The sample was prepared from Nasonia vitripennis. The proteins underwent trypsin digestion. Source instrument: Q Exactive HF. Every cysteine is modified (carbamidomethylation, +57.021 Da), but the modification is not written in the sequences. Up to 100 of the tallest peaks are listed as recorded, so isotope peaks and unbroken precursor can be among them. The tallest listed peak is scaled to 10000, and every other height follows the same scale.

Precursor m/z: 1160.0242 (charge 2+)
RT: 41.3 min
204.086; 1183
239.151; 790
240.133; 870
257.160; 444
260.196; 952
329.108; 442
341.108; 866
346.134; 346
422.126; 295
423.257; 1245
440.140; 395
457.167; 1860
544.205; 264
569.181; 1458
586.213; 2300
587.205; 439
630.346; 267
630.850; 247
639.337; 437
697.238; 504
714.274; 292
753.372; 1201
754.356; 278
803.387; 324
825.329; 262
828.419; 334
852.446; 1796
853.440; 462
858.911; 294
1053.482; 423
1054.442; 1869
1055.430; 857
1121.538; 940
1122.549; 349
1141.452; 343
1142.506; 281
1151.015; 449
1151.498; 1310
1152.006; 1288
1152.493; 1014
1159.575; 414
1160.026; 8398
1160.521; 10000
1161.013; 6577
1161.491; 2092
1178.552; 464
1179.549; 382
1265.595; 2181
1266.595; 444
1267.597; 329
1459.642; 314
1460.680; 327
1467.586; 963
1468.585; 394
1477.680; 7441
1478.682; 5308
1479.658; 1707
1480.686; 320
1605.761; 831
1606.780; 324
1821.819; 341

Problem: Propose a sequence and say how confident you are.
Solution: [+42.0106]-GDNQEQKPDSGPGDVNSEYIK
Certainty: very strong

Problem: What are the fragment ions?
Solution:
257.160	int. QK
260.196	y2
329.108	b3
423.257	y3
440.140	b4-NH3
457.167	b4
569.181	b5-NH3
586.213	b5
639.337	y5
697.238	b6-NH3
714.274	b6
753.372	y6
803.387	y15++
825.329	b7-NH3
852.446	y7
858.911	y16-NH3++
1054.442	b9
1121.538	y10
1122.549	y10 isotope
1141.452	b10
1151.015	parent-H2O++
1151.498	parent-NH3++
1152.006	parent-NH3++ isotope
1178.552	y11
1179.549	y11 isotope
1265.595	y12
1266.595	y12 isotope
1267.597	y12 2nd isotope
1459.642	y14-H2O
1460.680	y14-NH3
1467.586	b14
1468.585	b14 isotope
1477.680	y14
1478.682	y14 isotope
1605.761	y15

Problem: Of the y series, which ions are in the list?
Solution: y2, y3, y5, y6, y7, y10, y11, y12, y14 and y15.